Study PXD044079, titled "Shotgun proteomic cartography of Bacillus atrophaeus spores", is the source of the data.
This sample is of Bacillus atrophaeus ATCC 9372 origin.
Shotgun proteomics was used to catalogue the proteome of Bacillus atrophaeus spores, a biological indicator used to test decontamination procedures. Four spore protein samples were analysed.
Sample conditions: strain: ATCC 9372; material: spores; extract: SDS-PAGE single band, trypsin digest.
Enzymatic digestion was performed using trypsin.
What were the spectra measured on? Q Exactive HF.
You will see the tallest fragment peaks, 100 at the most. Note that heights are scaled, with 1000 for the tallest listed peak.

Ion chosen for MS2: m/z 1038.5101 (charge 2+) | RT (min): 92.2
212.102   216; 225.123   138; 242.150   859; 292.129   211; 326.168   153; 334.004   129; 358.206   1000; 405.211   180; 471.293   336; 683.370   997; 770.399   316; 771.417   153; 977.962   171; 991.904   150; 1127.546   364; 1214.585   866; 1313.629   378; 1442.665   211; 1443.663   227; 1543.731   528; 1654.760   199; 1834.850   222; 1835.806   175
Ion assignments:
358.21	y3
683.37	y6
1214.59	y11
242.15	b2
1543.73	y14
1313.63	y12
1127.55	y10
471.29	y4
770.40	y7
1443.66	y13 13C
1834.85	y16
212.10	int(PN)
292.13	int(QY)
1442.67	y13
1654.76	y15-NH3
405.21	b3
326.17	int(PDL)
225.12	b2-NH3
Putative peptide: LQYQTEVSDELSPDLPNK 0.99
Theoretical neutral mass: 2075.0059 Da
Precursor error: -0.1 ppm
Explained intensity: 90%
Organism: Bacillus atrophaeus
Order not shown by the fragments: L1-Q2, D9-L11, P13-D14, P16-K18